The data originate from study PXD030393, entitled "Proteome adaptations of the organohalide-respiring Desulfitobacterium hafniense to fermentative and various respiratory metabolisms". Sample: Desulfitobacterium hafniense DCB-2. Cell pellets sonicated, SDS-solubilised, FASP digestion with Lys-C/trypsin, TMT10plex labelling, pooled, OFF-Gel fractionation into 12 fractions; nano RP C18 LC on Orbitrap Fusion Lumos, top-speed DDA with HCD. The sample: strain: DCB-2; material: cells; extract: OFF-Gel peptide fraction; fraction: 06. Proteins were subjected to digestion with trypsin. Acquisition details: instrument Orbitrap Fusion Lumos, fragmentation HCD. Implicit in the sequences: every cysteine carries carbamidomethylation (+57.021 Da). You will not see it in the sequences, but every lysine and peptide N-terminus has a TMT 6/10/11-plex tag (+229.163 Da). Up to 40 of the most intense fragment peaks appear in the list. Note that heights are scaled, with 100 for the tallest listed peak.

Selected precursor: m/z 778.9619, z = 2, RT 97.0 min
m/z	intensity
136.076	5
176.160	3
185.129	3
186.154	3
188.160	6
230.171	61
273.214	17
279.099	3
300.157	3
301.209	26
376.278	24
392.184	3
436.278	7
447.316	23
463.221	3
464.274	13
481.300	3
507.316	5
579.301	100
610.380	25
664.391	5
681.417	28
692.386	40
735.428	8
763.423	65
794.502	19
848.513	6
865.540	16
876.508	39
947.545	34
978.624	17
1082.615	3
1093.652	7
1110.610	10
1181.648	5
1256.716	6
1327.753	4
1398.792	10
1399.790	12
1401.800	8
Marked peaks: 376.278 [y1] | 447.316 [y2] | 610.380 [y3] | 681.417 [y4] | 794.502 [y5] | 865.540 [y6] | 978.624 [y7] | 1093.652 [y8] | 1256.716 [y9] | 301.209 [b1] | 464.274 [b2] | 579.301 [b3] | 692.386 [b4] | 763.423 [b5] | 876.508 [b6] | 947.545 [b7] | 1110.610 [b8] | 1181.648 [b9] | 664.391 [y4-NH3] | 848.513 [y6-NH3] | 481.300 [y7-NH3²⁺] | 273.214 [a1] | 436.278 [a2] | 735.428 [a5] | 1082.615 [a8] | 185.129 [int(LA)] | 279.099 [int(YD)] | 300.157 [int(DLA)] | 392.184 [int(YDL)] | 463.221 [int(YDLA)] | 136.076 [immonium Y] | 230.171 [tag ion]
Sequence: AYDLALAYAK
Estimated confidence: 99%
Calculated monoisotopic mass: 1555.9016 Da | Matched intensity: 93% | Bond coverage: 9 of 9 | Measured neutral mass: 1555.909 Da